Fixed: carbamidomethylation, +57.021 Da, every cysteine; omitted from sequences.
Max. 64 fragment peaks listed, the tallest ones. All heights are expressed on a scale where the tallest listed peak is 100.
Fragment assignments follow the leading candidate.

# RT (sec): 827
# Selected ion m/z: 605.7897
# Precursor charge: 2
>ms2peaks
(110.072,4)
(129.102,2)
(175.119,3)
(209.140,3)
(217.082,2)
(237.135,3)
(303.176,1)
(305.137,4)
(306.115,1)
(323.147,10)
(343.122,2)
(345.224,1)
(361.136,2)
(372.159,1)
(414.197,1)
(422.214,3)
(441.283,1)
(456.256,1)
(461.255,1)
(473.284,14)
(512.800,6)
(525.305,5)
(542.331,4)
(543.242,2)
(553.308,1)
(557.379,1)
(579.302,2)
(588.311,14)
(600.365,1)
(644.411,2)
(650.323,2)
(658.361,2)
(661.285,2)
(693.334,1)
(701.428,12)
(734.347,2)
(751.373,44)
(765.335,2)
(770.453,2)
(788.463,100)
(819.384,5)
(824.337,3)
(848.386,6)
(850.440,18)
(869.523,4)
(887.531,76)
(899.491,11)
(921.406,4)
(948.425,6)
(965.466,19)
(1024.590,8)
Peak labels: {"175.119": "y1", "343.122": "b4-H2O", "345.224": "y3", "361.136": "b4", "414.197": "int. DQGI", "456.256": "y4-NH3", "473.284": "y4", "588.311": "y5", "734.347": "y6-NH3", "751.373": "y6", "850.440": "y7", "965.466": "y8"}
Sequence: SGTDVYDQGIR
How sure: 0.99
Lower-ranked matches: n/a
Modified residues: none
Chemical formula: C50H79N15O20
Explained intensity: 28%
Bond coverage: 7 of 10
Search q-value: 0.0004
Neutral mass: 1209.565 Da
Likely interfering peptide: NAHVSGSVIGIR (2+, m/z 605.34): b3 323.147, b4 422.214, y5 557.379, y6 644.411, y7 701.428, y8 788.463, y9 887.531, y10 1024.590

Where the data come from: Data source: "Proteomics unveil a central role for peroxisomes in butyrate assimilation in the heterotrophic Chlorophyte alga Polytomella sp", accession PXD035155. The sample material stems from Polytomella sp. SAG 198.80. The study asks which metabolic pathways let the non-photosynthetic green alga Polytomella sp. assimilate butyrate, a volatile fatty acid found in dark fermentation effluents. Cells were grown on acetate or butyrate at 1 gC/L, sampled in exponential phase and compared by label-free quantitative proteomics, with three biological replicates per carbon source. Sample details: strain: SAG 198.80; material: cells; medium: HAP medium with acetate (1 gC/L); time: exponential growth phase. The digesting enzyme was trypsin. The instrument was Q Exactive HF.